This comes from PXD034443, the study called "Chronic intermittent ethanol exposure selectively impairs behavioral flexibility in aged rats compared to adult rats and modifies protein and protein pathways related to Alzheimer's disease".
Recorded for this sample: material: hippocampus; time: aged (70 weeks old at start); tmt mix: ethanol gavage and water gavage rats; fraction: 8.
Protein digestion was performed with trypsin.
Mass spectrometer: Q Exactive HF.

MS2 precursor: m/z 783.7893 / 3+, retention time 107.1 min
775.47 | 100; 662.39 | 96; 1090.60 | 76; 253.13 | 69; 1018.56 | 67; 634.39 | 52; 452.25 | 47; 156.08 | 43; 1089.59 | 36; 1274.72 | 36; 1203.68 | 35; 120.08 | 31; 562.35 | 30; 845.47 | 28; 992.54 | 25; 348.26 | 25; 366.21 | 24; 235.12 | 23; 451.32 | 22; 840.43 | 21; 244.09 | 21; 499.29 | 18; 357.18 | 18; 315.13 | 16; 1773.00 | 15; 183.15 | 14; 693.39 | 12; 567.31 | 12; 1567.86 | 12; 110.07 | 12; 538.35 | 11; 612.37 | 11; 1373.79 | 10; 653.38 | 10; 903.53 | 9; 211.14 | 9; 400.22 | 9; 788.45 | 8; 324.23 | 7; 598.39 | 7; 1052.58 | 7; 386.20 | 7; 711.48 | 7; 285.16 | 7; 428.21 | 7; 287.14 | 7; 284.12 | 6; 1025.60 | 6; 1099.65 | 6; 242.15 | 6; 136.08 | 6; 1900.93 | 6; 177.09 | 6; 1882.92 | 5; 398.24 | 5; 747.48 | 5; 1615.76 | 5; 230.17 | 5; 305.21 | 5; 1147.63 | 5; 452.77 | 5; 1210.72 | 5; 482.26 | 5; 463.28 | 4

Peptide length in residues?
19 residues.

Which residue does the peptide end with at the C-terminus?
Histidine, H.

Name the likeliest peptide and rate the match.
(+304.21)-M(+15.99)PIIQDALAVLTNAVIIPH
ID confidence: 0.99

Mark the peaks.
110.07 = imm(H) | 156.08 = y1 | 183.15 = int. PI-CO | 211.14 = int. PI | 235.12 = y2-H2O | 242.15 = int. IQ | 244.09 = int. QD | 253.13 = y2 | 285.16 = int. NAV | 287.14 = int. TNA | 305.21 = intact tag | 315.13 = int. QDA | 324.23 = int. PII | 357.18 = int. IQD | 366.21 = y3 | 386.20 = int. TNAV | 398.24 = int. NAVI | 400.22 = int. LTNA | 428.21 = int. IQDA | 452.25 = b1 | 567.31 = int. PIIQD | 598.39 = b3-CH4SO | 634.39 = a3 | 662.39 = b3 | 747.48 = a4 | 775.47 = b4 | 903.53 = b5 | 1018.56 = b6 | 1025.60 = b7-CH4SO | 1089.59 = b7

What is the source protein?
Catenin delta-2 (Ctnnd2, O35116), residues 110 to 128 (shared; other genes: 1).

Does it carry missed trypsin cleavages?
Zero.

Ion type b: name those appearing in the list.
b1, b3, b4, b5, b6 and b7.